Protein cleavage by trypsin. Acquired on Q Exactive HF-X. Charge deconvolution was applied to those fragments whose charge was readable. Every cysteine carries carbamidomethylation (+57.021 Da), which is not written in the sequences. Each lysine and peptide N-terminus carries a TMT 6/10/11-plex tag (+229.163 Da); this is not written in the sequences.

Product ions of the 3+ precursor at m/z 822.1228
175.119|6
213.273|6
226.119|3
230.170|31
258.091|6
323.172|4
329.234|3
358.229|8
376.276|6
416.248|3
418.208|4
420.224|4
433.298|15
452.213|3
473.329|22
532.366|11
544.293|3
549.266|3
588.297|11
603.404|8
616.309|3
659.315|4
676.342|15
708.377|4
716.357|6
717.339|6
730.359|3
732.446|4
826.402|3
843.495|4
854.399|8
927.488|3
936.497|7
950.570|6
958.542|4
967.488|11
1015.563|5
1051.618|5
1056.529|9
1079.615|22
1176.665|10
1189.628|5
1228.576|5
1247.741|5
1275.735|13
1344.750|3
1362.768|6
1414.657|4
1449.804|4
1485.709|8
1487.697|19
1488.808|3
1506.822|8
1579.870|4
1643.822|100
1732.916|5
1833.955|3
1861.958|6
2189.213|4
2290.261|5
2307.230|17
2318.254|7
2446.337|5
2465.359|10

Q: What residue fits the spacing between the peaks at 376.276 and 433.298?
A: Observed 57.022, residue mass 57.021, matched to glycine (G).

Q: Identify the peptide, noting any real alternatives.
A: FSKEEPVSSGPEEAVGK - firm, 99%

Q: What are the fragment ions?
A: 230.170 (cleaved tag); 376.276 (y1); 433.298 (y2); 532.366 (y3); 603.404 (y4); 732.446 (y5); 950.570 (b4); 958.542 (y7); 1015.563 (y8); 1051.618 (a5); 1079.615 (b5); 1176.665 (b6); 1189.628 (y10); 1247.741 (a7); 1275.735 (b7); 1344.750 (b8-H2O); 1362.768 (b8); 1449.804 (b9); 1488.808 (b10-H2O); 1506.822 (b10); 1643.822 (y14); 1732.916 (b12); 1833.955 (a13); 1861.958 (b13)

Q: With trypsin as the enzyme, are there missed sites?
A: 1, located after K3.

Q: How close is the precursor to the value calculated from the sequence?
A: From the calculated m/z, 822.1228, an error of 0.0 ppm follows.

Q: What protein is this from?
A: Nucleolar protein 56 (NOP56, O00567), residues 562 to 578.